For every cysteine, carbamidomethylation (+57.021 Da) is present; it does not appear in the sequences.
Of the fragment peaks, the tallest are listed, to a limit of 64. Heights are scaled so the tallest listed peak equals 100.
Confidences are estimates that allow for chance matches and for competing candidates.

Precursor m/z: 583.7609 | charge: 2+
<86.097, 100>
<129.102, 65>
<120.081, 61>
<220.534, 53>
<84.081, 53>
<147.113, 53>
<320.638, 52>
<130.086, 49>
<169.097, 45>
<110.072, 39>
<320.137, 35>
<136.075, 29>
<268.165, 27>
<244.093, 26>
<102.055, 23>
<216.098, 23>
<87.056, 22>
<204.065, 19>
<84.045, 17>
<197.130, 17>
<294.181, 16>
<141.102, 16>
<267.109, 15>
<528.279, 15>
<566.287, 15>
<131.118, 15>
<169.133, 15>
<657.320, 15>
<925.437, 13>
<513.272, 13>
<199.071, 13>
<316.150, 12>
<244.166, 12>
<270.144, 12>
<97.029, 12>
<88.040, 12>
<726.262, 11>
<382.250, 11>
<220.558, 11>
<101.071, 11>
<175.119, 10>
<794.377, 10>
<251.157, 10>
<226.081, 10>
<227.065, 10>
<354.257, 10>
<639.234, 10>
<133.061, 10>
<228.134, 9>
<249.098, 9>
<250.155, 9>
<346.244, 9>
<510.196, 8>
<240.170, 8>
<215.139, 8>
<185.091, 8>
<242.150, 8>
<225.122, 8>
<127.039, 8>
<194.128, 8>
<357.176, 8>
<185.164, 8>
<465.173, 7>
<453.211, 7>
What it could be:
1. NEEHESFFK (confidence 99%)
Modifications: none
Elemental formula: C52H71N13O18
Theoretical neutral mass: 1165.5040 Da
Bond coverage: 7 of 8
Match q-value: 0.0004
Source protein: Rhoptry-associated protein 3 (PF3D7_0501500, Q8I485)
Residues: 112-120
Measured neutral mass: 1165.507 Da
Order not shown by the fragments: N1-E2
Interpreted peaks:
- y_1, 147.113
- y_2, 294.181
- y_4, 528.279
- y_5, 657.320
- y_6, 794.377
- b_2, 244.093
- b_4, 510.196
- b_5, 639.234
- b_6, 726.262
- y_1-H2O, 129.102
- y_1-NH3, 130.086
- y_7-H2O++, 453.211
- b_2-H2O, 226.081
- b_2-NH3, 227.065
- a_1, 87.056
- a_2, 216.098
- imm. E-H2O, 84.045
- imm. K-NH3, 84.081
- imm. E, 102.055
- imm. H, 110.072
- imm. F, 120.081

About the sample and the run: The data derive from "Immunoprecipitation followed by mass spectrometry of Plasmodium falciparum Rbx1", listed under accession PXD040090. Derived from Plasmodium falciparum 3D7. The sample: treatment: Myc-Trap immunoprecipitation; extract: anti-Myc immunoprecipitate eluate. enzyme=trypsin. The spectra come from Q Exactive HF, and fragmentation was by HCD.